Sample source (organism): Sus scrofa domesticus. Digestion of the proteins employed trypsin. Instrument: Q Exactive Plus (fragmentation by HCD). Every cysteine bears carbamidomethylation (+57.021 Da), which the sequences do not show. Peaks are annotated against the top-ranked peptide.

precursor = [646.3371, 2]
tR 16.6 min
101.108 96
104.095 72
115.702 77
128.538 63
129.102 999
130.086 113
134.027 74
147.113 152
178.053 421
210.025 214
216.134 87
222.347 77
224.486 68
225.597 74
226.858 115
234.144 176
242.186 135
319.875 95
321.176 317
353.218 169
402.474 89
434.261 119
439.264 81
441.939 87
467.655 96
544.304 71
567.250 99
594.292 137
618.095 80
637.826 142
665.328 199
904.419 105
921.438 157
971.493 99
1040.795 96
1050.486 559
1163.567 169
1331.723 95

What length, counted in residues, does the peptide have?
11 amino acid residues.

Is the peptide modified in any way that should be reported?
No modifications to list.

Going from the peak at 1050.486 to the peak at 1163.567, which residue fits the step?
Spacing 113.081 -> leucine or isoleucine (L/I), residue mass 113.084.

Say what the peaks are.
147.113 is y1 | 234.144 is y2 | 321.176 is y3 | 434.261 is y4 | 594.292 is y5 | 665.328 is y6 | 921.438 is y8 | 1050.486 is y9 | 1163.567 is y10 | 242.186 is b2 | 971.493 is b8 | 129.102 is y1-H2O | 130.086 is y1-NH3 | 216.134 is y2-H2O | 904.419 is y8-NH3 | 353.218 is b3-H2O | 101.108 is a1 | 637.826 is precursor-NH3++

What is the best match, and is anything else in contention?
#1 KLEQQACLSSK: 0.99

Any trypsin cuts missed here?
Yes, 1: after K1.

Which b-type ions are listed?
b2 and b8.

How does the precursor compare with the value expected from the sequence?
The theoretical m/z is 646.3374, which gives an error of -0.4 ppm.